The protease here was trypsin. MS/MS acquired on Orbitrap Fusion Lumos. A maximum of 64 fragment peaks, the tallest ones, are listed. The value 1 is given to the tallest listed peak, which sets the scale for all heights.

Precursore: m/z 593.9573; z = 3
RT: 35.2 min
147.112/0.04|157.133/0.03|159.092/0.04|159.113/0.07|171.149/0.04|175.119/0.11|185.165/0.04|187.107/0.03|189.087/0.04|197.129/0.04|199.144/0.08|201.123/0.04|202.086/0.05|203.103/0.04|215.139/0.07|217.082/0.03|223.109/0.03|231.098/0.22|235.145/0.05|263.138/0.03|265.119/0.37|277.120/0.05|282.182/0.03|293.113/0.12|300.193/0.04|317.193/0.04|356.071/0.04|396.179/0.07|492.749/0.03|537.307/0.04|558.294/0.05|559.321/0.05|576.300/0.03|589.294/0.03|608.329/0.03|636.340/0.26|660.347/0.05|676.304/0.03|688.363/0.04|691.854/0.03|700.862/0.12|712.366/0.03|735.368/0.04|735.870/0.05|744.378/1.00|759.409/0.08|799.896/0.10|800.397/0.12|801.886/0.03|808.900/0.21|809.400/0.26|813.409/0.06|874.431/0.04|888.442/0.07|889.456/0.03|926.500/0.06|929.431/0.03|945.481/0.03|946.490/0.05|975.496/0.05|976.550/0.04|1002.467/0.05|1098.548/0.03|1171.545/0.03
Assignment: YESEGVARAEELEAAR
Confidence in the match: low
Other possibilities: YESEGVARAEEIEAAR, low
The sequence fits with Ile and with Leu.
Fragment assignments for the first candidate: 175.119 y1, 189.087 internal ES-CO, 217.082 internal ES, 265.119 a2, 293.113 b2, 317.193 y3, 558.294 y10²⁺, 559.321 y5, 636.340 y12²⁺, 688.363 y6, 691.854 y13-H2O²⁺, 700.862 y13²⁺, 735.368 y14-H2O²⁺, 735.870 y14-NH3²⁺, 744.378 y14²⁺, 799.896 y15-H2O²⁺, 800.397 y15-H2O²⁺+i, 808.900 y15²⁺, 809.400 y15²⁺+i, 888.442 y8, 1098.548 y10-NH3